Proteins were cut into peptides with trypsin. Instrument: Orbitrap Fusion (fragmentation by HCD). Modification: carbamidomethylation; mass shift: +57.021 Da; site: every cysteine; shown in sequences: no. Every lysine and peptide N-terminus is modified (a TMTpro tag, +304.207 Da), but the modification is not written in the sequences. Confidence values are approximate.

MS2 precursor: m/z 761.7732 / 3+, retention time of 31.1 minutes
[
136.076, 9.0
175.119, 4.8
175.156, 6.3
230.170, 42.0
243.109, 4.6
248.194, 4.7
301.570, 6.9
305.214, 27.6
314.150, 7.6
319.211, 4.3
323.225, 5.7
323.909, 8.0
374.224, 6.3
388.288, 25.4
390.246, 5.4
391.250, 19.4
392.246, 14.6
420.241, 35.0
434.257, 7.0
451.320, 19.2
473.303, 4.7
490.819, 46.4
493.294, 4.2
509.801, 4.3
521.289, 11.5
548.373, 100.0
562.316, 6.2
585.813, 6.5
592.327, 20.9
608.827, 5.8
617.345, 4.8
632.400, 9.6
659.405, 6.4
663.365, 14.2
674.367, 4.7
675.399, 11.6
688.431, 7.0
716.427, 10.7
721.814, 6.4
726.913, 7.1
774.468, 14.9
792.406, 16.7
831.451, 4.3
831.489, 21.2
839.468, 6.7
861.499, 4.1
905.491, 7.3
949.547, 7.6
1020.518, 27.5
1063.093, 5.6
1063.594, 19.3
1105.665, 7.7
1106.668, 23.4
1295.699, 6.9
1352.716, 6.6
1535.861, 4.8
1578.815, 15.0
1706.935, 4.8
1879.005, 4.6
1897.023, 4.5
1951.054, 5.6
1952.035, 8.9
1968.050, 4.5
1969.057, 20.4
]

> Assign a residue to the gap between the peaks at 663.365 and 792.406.
The spacing comes out at 129.041. That corresponds to glutamate (E), residue mass 129.043.

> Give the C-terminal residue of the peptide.
Lysine (K).

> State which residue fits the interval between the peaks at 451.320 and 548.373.
Measured gap 97.053 versus residue mass 97.053: a match to proline (P).

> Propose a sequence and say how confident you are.
- DTAAELDKGPEPK [firm]

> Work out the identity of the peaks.
* 305.21 = cleaved tag
* 392.25 = a1
* 420.24 = b1
* 451.32 = y1
* 493.29 = a2
* 521.29 = b2
* 548.37 = y2
* 592.33 = b3
* 632.40 = y6^2+
* 659.41 = y3-H2O
* 663.37 = b4
* 716.43 = int(KGPE)
* 726.91 = b8^2+
* 774.47 = y4
* 792.41 = b5
* 831.49 = y5
* 905.49 = b6
* 1020.52 = b7

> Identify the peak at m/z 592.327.
m/z 592.327, ion b3, the first 3 residues (DTA), charge 1+.

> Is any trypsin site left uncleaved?
The enzyme failed to cut after K8, giving a count of 1.

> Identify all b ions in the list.
b1, b2, b3, b4, b5, b6, b7 and b8.

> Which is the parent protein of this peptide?
Microtubule-associated protein 1A (Map1a, P34926), residues 1387 to 1399 (shared; other genes: 2).